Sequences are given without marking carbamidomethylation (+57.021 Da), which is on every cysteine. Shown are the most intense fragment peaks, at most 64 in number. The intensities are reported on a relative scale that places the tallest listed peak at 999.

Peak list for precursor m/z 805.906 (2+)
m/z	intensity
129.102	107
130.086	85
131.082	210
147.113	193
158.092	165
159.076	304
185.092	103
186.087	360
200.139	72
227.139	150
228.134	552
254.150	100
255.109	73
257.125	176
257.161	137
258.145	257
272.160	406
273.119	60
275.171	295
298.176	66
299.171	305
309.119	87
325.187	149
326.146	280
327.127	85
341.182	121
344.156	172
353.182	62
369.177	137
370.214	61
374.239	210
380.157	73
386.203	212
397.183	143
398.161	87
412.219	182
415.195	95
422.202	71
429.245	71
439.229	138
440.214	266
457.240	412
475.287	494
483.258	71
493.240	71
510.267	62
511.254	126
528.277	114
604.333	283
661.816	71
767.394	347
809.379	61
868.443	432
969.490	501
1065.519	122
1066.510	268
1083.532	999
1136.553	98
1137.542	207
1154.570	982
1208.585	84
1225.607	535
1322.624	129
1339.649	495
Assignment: SAINAANTTYETVQK (near certain)
Mods: none
Calculated mass: 1609.7948 Da
Share of listed intensity explained: 83%
Protein match: Phasin family domain protein (C7S16_1344, A0AAW9D6K5)
Observed mass: 1609.797 Da
Ions assigned:
ion	m/z
y9	1083.53
y10	1154.57
internal IN	228.13
y11	1225.61
y8	969.49
y12	1339.65
y4	475.29
y7	868.44
b5	457.24
b3	272.16
internal NA	186.09
y6	767.39
internal AIN	299.17
b2	159.08
y2	275.17
y5	604.33
y9-NH3	1066.51
b5-NH3	440.21
y2-NH3	258.15
b4	386.20
y3	374.24
a2	131.08
y10-NH3	1137.54
y1	147.11
internal NAA	257.13
internal NA-CO	158.09
b5-H2O	439.23
y2-H2O	257.16
b4-NH3	369.18
y12-NH3	1322.62
b6-NH3	511.25
y9-H2O	1065.52
b6	528.28
y1-H2O	129.10
b3-H2O	254.15
y10-H2O	1136.55
y1-NH3	130.09
y11-NH3	1208.59
internal IN-CO	200.14
y12-NH3^2+	661.82
a5	429.25
b6-H2O	510.27

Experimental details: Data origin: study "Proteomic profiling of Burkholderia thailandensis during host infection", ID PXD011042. Organisms in this study: Homo sapiens and Burkholderia thailandensis. The study applies BONCAT labelling (azidonorleucine incorporated through an engineered methionyl-tRNA synthetase, then biotin click chemistry and streptavidin enrichment) to Burkholderia thailandensis. It profiles the bacterial proteome during infection of A549 human lung epithelial cells and compares it with bacterial monoculture in LB. Input lysates and enriched eluates were analysed, with three biological replicates per condition for the quantitative comparison. The sample: extract: total lysate (input); fraction: gel band 9. Enzymatic digestion was performed using trypsin. MS used: Q Exactive.